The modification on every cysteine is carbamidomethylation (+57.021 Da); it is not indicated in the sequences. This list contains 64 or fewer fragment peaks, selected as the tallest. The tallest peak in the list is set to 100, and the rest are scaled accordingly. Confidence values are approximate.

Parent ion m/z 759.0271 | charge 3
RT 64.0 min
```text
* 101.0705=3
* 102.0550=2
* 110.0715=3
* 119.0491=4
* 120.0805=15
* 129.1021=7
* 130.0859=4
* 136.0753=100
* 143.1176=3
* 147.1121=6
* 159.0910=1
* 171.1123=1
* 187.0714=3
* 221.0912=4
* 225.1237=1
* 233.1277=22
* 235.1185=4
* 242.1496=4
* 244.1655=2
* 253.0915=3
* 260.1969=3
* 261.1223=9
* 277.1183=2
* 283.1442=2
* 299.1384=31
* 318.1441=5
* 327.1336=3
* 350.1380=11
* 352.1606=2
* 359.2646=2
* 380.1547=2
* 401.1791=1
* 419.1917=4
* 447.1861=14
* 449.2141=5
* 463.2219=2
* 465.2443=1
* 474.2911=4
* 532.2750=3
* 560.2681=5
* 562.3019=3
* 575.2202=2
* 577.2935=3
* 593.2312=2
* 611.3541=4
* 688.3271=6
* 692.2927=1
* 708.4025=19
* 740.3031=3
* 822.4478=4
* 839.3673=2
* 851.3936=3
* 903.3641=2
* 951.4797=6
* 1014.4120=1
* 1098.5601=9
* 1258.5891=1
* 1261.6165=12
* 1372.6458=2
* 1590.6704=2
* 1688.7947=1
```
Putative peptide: YYPYGELQYFENPHDVLK [confident]
Modifications: none
Chemical formula: C109H147N23O31
Precursor error: -1.7 ppm
Cleavages seen: 11 of 17
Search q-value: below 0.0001
Ions assigned: 147.1121 [y1], 260.1969 [y2], 359.2646 [y3], 474.2911 [y4], 611.3541 [y5], 708.4025 [y6], 822.4478 [y7], 951.4797 [y8], 1098.5601 [y9], 1261.6165 [y10], 327.1336 [b2], 129.1021 [y1-H2O], 130.0859 [y1-NH3], 1372.6458 [y11-NH3], 299.1384 [a2], 187.0714 [GE internal], 221.0912 [YG internal], 233.1277 [YP-CO internal], 235.1185 [PH internal], 242.1496 [LQ internal], 253.0915 [HD internal], 261.1223 [YP internal], 277.1183 [FE internal], 318.1441 [PYG internal], 352.1606 [HDV internal], 447.1861 [PYGE internal], 449.2141 [PHDV internal], 465.2443 [HDVL internal], 560.2681 [PYGEL internal], 688.3271 [PYGELQ internal], 101.0705 [imm(Q)], 102.0550 [imm(E)], 110.0715 [imm(H)], 120.0805 [imm(F)], 136.0753 [imm(Y)]

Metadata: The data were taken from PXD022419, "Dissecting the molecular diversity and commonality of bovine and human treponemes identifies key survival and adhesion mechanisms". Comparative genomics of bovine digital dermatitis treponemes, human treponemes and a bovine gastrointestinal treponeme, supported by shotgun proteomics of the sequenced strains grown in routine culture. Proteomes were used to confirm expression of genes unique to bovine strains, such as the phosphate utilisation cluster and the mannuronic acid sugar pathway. The sample: material: cell pellet. Digestion protease: trypsin. Spectra were acquired on Q Exactive.